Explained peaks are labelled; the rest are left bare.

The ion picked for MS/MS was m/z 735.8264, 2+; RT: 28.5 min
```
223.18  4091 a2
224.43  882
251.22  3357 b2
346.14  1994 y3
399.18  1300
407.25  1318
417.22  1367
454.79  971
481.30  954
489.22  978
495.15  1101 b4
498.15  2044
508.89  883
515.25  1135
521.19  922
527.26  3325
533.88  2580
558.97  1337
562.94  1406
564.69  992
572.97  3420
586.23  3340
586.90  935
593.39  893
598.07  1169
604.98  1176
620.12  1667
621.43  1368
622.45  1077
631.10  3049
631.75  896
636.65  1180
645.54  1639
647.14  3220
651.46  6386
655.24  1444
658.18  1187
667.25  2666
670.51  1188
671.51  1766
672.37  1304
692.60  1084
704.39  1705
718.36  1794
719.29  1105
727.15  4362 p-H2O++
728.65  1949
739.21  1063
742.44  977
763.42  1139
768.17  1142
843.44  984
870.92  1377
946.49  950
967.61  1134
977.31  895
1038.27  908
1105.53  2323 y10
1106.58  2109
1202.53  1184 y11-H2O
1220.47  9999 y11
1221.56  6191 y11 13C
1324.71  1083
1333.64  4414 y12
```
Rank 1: HIDESADLEDGNR - firm, 99%
PTMs: none
Mass error: -0.0 ppm
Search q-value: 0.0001
Measured neutral mass: 1469.638 Da
Residues whose order the peaks leave open: S5-D10, G11-R13

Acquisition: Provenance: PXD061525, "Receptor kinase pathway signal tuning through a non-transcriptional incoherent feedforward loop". This one is from Arabidopsis thaliana. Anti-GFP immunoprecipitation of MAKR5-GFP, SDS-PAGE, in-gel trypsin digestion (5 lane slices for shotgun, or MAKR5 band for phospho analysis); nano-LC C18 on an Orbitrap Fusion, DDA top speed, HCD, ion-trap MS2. Sample details: treatment: CLE45 peptide; material: roots; dose: 20 nM; time: 3 h treatment; extract: anti-GFP immunoprecipitate, gel lane 15-250 kDa. The protein sample was treated with trypsin for digestion. Mass spectrometer: Orbitrap Fusion. MS2 resolution: low (0.5 m/z tolerance).